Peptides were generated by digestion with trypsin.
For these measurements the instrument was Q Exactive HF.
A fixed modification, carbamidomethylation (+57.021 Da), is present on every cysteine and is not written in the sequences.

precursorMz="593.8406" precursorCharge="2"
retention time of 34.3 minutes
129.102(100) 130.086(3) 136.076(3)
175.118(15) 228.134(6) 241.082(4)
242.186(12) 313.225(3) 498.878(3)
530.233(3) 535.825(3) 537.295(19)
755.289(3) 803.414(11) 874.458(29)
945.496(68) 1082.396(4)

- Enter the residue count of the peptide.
  Its length is 10 residues.

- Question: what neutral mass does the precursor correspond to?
  The expression (m/z − 1.00728) × 2 evaluates to 1185.667 Da.

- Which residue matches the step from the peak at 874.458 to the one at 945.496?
  Spacing 71.038 -> alanine (A), residue mass 71.037.

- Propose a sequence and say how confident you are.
  LKAACNLLQR, probability 99%

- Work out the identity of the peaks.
  y1+ = 175.118, internal NL = 228.134, b2+ = 242.186, b3+ = 313.225, y9++ = 537.295, y6+ = 803.414, y7+ = 874.458, y8+ = 945.496